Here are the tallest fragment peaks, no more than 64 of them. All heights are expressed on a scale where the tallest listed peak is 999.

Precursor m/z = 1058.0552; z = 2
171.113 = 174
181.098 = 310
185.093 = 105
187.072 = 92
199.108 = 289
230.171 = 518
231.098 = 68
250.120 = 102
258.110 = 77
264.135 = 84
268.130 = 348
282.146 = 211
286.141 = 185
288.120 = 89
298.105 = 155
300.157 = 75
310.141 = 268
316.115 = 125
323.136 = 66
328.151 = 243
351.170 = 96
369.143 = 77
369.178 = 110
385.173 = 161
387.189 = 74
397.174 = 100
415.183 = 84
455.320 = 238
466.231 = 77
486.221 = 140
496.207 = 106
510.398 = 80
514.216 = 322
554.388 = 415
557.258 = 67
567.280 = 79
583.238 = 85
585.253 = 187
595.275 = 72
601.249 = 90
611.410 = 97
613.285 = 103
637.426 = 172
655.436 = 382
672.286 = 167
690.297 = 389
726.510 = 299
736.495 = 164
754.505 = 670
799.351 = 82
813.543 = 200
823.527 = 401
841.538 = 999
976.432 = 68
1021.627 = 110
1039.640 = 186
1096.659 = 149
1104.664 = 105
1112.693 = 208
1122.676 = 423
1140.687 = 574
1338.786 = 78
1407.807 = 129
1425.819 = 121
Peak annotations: 171.113 [int(PT-CO)], 181.098 [int(PT-H2O)], 185.093 [int(SP)], 187.072 [int(EG)], 199.108 [int(PT)], 230.171 [whole tag], 231.098 [int(TE)], 258.110 [int(GEA)], 268.130 [int(SPT-H2O)], 282.146 [int(PTT-H2O)], 286.141 [int(SPT)], 288.120 [y3-H2O], 298.105 [int(EGE-H2O)], 300.157 [int(PTT)], 310.141 [int(PTE-H2O)], 316.115 [int(EGE)], 328.151 [int(PTE)], 385.173 [int(PTEG)], 387.189 [int(SPTT)], 415.183 [int(SPTE)], 455.320 [b2], 514.216 [int(PTEGE)], 554.388 [b3], 585.253 [int(PTEGEA)], 613.285 [int(PTSPTE)], 637.426 [b4-H2O], 655.436 [b4], 672.286 [y7-H2O], 690.297 [y7], 726.510 [a5], 736.495 [b5-H2O], 754.505 [b5], 813.543 [a6], 823.527 [b6-H2O], 841.538 [b6], 1021.627 [b8-H2O], 1039.640 [b8], 1112.693 [a9], 1122.676 [b9-H2O], 1140.687 [b9], 1338.786 [b11], 1407.807 [b12-H2O], 1425.819 [b12]
Sequence: K[TMT6plex]PVTVSPTTPTSPTEGEAS [0.99]
Modifications: a TMT 6/10/11-plex tag on K1
Molecular formula: C88[13C]4H152N21[15N]O34
Mass error: +0.6 ppm
Matched intensity: 85%
Bond coverage: 9 of 18
Neutral mass: 2114.096 Da

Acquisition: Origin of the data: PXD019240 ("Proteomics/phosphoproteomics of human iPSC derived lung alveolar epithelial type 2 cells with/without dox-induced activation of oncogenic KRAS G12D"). The sample was taken from Homo sapiens. Sample details: strain: iPSC line with NKX2-1 GFP and SFTPC tdTomato reporters; material: iPSC-derived alveolar epithelial type 2 cells; genotype: doxycycline-inducible KRAS G12D in AAVS1; extract: whole proteome; tmt mix: doxycycline vs vehicle. The protein sample was treated with trypsin for digestion. The instrument in this experiment was Q Exactive HF-X. Peaks come from MaxQuant's processed lists, in which most multiply charged fragments are given as 1+.